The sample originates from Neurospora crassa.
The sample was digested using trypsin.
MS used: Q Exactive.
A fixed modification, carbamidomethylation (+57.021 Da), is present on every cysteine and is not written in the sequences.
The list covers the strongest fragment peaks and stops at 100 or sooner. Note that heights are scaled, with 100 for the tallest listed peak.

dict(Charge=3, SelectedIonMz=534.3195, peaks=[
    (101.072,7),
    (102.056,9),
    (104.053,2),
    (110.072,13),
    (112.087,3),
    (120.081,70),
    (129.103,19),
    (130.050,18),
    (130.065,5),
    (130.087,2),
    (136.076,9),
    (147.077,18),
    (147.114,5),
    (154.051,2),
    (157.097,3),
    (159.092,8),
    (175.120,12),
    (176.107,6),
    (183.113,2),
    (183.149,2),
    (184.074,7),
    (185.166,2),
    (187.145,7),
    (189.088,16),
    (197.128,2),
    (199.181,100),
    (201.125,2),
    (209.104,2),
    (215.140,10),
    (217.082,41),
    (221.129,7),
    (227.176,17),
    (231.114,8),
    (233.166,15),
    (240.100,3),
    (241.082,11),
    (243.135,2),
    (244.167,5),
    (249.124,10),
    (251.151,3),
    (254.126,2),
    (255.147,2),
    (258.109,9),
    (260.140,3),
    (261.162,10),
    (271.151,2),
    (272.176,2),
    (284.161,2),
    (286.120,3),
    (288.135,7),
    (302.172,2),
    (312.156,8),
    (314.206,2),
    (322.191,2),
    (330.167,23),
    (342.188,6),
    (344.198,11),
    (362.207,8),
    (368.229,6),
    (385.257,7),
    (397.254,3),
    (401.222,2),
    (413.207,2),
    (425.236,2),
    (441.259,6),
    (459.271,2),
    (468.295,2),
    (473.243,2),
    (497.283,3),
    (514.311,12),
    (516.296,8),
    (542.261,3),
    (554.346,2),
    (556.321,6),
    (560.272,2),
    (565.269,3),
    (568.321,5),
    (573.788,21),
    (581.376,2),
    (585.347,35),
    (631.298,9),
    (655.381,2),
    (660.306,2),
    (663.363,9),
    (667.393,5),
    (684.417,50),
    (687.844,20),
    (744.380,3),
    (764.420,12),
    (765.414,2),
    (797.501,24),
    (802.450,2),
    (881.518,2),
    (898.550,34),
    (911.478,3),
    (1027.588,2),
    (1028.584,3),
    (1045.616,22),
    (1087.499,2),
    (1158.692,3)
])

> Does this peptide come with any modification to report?
No, none.

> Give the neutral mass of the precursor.
(m/z − 1.00728) × 3 = 1599.937 Da.

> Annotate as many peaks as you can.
[(147.11, "y1"), (244.17, "y2"), (514.31, "y4"), (585.35, "y5"), (684.42, "y6"), (797.50, "y7"), (898.55, "y8"), (1045.62, "y9"), (1158.69, "y10"), (227.18, "b2"), (314.21, "b3"), (129.10, "y1-18"), (130.09, "y1-17"), (497.28, "y4-17"), (568.32, "y5-17"), (667.39, "y6-17"), (881.52, "y8-17"), (441.26, "y8-17^2+"), (1028.58, "y9-17"), (425.24, "b4-18"), (199.18, "a2"), (183.11, "internal-IS-18"), (187.15, "internal-TL-28"), (189.09, "internal-SE-28"), (197.13, "internal-TL-18"), (201.13, "internal-IS"), (215.14, "internal-TL"), (217.08, "internal-SE"), (221.13, "internal-FT-28"), (231.11, "internal-FT-18"), (233.17, "internal-IF-28"), (243.14, "internal-EI"), (249.12, "internal-FT"), (261.16, "internal-IF"), (271.15, "internal-NR"), (312.16, "internal-ISE-18"), (330.17, "internal-ISE"), (342.19, "internal-ANR"), (344.20, "internal-IFT-18"), (362.21, "internal-IFT"), (102.06, "E immonium"), (112.09, "R-17 immonium"), (120.08, "F immonium")]

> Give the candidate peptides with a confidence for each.
LISEIFTLVANRPK (confidence 0.99)

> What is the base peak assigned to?
That's a2 at m/z 199.181, in other words the first 2 residues (LI), charge 1+, minus CO.

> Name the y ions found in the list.
y1, y2, y4, y5, y6, y7, y8, y9 and y10.

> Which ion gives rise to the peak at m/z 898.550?
m/z 898.550 represents y8, namely the last 8 residues (TLVANRPK), charge 1+.

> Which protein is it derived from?
AP complex subunit sigma (NCU09461, Q7SC18), residues 31 to 44.